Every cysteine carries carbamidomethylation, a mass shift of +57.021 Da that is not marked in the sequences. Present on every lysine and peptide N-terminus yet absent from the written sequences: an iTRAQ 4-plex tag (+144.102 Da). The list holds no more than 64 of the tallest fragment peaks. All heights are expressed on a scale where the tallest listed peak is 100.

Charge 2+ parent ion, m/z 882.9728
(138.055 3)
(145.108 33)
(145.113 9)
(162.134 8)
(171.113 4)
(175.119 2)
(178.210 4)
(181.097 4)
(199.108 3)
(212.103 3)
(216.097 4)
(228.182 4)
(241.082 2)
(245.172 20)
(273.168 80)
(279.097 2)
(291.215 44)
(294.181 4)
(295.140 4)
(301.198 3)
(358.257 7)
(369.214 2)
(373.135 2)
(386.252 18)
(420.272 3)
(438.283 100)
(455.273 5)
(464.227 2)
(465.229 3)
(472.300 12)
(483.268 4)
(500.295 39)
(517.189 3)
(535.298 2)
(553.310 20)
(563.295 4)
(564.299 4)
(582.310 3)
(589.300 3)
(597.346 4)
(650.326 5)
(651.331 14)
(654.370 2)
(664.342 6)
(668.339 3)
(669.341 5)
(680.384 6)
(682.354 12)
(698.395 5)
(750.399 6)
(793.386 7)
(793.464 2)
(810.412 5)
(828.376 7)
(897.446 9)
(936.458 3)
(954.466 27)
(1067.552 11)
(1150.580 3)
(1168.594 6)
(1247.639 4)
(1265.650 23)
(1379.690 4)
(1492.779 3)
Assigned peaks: 145.108 whole tag, 171.113 internal LG, 181.097 internal PT-H2O, 199.108 internal PT, 212.103 internal NP, 216.097 internal SQ, 245.172 a_1, 273.168 b_1, 291.215 y_1, 358.257 a_2, 369.214 internal PTLG, 373.135 internal QED, 386.252 b_2, 420.272 y_2-H2O, 438.283 y_2, 472.300 a_3, 483.268 b_3-NH3, 500.295 b_3, 535.298 y_3-H2O, 553.310 y_3, 597.346 b_4, 664.342 y_4-H2O, 680.384 b_5-H2O, 682.354 y_4, 698.395 b_5, 793.386 y_5-NH3, 793.464 b_6-H2O, 810.412 y_5, 897.446 y_6, 936.458 y_7-H2O, 954.466 y_7, 1067.552 y_8, 1150.580 y_9-H2O, 1168.594 y_9, 1247.639 y_10-H2O, 1265.650 y_10, 1379.690 y_11, 1492.779 y_12
Suggested sequence: QINPTLGSQEDFK
Conf.: 99%
Alternatives: none
Mods: only the fixed ones | Molecular formula: C72[13C]6H125N19[15N]2O25 | Calculated mass: 1763.9297 Da | Precursor mass error: +0.7 ppm | Explained intensity: 82% | Cleavages seen: 12 of 12 | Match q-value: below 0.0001 | Measured neutral mass: 1763.931 Da

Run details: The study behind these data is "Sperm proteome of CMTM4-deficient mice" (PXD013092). Species sampled: Mus musculus. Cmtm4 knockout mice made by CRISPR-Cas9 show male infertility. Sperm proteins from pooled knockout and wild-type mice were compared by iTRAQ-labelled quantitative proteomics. The sample: material: sperm; itraq mix: Cmtm4 knockout and wild type. The enzyme used for digestion was trypsin. Measured on Q Exactive.